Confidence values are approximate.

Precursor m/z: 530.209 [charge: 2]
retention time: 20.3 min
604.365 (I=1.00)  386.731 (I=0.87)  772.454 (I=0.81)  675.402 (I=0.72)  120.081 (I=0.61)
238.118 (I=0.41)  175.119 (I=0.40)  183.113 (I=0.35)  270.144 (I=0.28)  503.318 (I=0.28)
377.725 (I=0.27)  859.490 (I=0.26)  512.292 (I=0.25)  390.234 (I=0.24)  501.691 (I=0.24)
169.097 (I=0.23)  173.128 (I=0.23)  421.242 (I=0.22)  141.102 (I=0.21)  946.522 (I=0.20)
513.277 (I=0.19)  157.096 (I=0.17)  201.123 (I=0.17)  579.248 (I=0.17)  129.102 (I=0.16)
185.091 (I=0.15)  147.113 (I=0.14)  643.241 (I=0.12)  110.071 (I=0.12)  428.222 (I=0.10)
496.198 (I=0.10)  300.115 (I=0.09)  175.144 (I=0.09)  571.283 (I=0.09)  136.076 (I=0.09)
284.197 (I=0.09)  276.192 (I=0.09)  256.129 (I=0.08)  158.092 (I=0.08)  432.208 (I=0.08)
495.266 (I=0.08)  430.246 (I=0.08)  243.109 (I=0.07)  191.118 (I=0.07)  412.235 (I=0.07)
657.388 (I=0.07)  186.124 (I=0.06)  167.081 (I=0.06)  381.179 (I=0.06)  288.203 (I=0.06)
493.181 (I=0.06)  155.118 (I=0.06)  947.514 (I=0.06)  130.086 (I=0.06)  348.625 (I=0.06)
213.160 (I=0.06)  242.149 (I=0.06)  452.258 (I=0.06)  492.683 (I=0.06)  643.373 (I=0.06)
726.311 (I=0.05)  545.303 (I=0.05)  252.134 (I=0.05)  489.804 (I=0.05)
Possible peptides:
1) (pyro)-QSAFM(ox)DSM(ox)K | 0.90
PTMs: cyclisation to pyroglutamate on the N-terminus, oxidation on M5 and oxidation on M8 | Theoretical neutral mass: 1058.4049 Da | Explained intensity: 13% | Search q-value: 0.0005 | Precursor neutral mass: 1058.403 Da | Order not shown by the fragments: Q1-F4, S7-M8
Labelled peaks:
604.365 (I=1.00)[?]  386.731 (I=0.87)[?]  772.454 (I=0.81)[?]  675.402 (I=0.72)[?]  120.081 (I=0.61)[imm. F]
238.118 (I=0.41)[?]  175.119 (I=0.40)[?]  183.113 (I=0.35)[?]  270.144 (I=0.28)[?]  503.318 (I=0.28)[?]
377.725 (I=0.27)[?]  859.490 (I=0.26)[?]  512.292 (I=0.25)[?]  390.234 (I=0.24)[?]  501.691 (I=0.24)[?]
169.097 (I=0.23)[?]  173.128 (I=0.23)[?]  421.242 (I=0.22)[?]  141.102 (I=0.21)[?]  946.522 (I=0.20)[?]
513.277 (I=0.19)[?]  157.096 (I=0.17)[?]  201.123 (I=0.17)[?]  579.248 (I=0.17)[y5-CH4SO+]  129.102 (I=0.16)[y1-H2O+]
185.091 (I=0.15)[?]  147.113 (I=0.14)[y1+]  643.241 (I=0.12)[y5+]  110.071 (I=0.12)[?]  428.222 (I=0.10)[?]
496.198 (I=0.10)[y4+]  300.115 (I=0.09)[?]  175.144 (I=0.09)[?]  571.283 (I=0.09)[?]  136.076 (I=0.09)[?]
284.197 (I=0.09)[?]  276.192 (I=0.09)[?]  256.129 (I=0.08)[?]  158.092 (I=0.08)[?]  432.208 (I=0.08)[y4-CH4SO+]
495.266 (I=0.08)[?]  430.246 (I=0.08)[?]  243.109 (I=0.07)[?]  191.118 (I=0.07)[?]  412.235 (I=0.07)[?]
657.388 (I=0.07)[?]  186.124 (I=0.06)[?]  167.081 (I=0.06)[?]  381.179 (I=0.06)[y3+]  288.203 (I=0.06)[?]
493.181 (I=0.06)[?]  155.118 (I=0.06)[?]  947.514 (I=0.06)[?]  130.086 (I=0.06)[y1-NH3+]  348.625 (I=0.06)[?]
213.160 (I=0.06)[?]  242.149 (I=0.06)[?]  452.258 (I=0.06)[?]  492.683 (I=0.06)[?]  643.373 (I=0.06)[?]
726.311 (I=0.05)[y6-CH4SO+]  545.303 (I=0.05)[?]  252.134 (I=0.05)[?]  489.804 (I=0.05)[?]

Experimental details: The protease used was trypsin. Run on Q Exactive, fragmented with HCD.